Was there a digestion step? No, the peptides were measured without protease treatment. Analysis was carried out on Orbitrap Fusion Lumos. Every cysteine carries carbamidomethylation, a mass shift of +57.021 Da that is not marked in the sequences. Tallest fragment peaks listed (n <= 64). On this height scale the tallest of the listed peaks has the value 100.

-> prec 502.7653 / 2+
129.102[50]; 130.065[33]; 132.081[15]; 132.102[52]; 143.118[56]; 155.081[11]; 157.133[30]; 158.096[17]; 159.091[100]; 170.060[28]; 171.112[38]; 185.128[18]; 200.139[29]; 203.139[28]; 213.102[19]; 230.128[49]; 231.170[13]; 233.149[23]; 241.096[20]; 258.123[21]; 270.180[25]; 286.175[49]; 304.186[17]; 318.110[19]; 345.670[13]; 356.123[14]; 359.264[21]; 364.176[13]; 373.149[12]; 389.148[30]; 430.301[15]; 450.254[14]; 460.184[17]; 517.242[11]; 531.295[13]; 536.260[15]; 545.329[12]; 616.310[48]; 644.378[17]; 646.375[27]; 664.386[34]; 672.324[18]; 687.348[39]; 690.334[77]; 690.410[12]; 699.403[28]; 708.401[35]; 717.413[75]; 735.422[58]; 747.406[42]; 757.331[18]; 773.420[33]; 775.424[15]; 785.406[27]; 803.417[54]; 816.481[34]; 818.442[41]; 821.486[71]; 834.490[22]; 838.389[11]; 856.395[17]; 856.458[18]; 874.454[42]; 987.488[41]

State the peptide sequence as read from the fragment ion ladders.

The precursor at m/z 502.7653, charge 2+, has a neutral mass of 1003.516 Da.

Here is the y series, read from the C-terminus and starting from water plus a proton (19.018):
y1 132.102: +113.084 = L/I
y2 231.170: +99.068 = V
y3 359.264: +128.094 = K
y4 430.301: +71.037 = A
y? 747.406: +317.105 = a gap that may be M + W (this step gives no order)
y? 818.442: +71.036 = A
The last y ion falls 186.08 short of MH+, which corresponds to W

b ladder from the N-terminus, baseline proton = 1.007:
b2 258.123: +257.116 = a gap that may be A + W, or E + Q (this step gives no order)
b3 373.149: +115.026 = D

The complement of y 430.301 lies 202.08 from b 373.149: a gap that may be A + M, or T + T (this step gives no order)

Combined: WAD[202.08]AKVL. These steps give only the mass of each gap. L = Leu or Ile.

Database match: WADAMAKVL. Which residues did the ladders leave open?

202.08 = AM (calculated 202.078)
Its calculated mass is 1003.516 Da, and the precursor gives 1003.516.

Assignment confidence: 0.99
Fragment annotation:
- 132.102: y1+
- 159.091: W immonium
- 230.128: a2+
- 231.170: y2+
- 258.123: b2+
- 318.110: DAM internal
- 359.264: y3+
- 373.149: b3+
- 389.148: ADAM internal
- 430.301: y4+
- 747.406: y7+
- 757.331: b7-NH3+
- 818.442: y8+
- 856.395: b8-NH3+
Looks chimeric with: HPFPGPGLAI [z=2] - y2+ 203.139, b5+ 536.260, b7+ 690.334, b8+ 803.417, b9+ 874.454